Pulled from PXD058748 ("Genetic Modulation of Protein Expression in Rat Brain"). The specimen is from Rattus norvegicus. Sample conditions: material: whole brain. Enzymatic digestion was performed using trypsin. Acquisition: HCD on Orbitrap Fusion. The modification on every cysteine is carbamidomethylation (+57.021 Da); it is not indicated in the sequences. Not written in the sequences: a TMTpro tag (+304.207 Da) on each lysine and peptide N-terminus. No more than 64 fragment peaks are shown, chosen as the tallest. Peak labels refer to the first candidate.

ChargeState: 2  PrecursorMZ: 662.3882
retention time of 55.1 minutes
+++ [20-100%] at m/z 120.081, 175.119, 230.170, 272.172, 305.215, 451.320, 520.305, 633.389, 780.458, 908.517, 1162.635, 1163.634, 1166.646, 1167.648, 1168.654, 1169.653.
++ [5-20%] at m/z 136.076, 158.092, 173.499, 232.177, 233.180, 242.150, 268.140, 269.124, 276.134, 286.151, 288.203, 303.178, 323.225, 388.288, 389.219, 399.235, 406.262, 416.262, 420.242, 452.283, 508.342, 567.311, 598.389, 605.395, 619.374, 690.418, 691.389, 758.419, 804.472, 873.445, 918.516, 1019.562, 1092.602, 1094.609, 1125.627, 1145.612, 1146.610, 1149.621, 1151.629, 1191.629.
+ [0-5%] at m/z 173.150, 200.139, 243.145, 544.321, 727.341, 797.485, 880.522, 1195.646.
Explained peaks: 175.119 is y1 | 303.178 is y2 | 416.262 is y3 | 544.321 is y4 | 691.389 is y5 | 804.472 is y6 | 918.516 is y7 | 406.262 is b1 | 520.305 is b2 | 633.389 is b3 | 780.458 is b4 | 908.517 is b5 | 158.092 is y1-NH3 | 286.151 is y2-NH3 | 399.235 is y3-NH3 | 605.395 is a3 | 880.522 is a5 | 389.219 is internal IFQ | 120.081 is imm(F) | 305.215 is intact tag
Assignment: TNIFQIQR (very high, 99%)
Mods: only the fixed ones | Elemental formula: C53[13C]7H99N15[15N]2O16 | Calculated monoisotopic mass: 1322.7631 Da | Mass error: -1.0 ppm | Matched intensity: 32% | Cleavages seen: 7 of 7 | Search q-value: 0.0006 | Observed mass: 1322.762 Da | Order taken from the database: none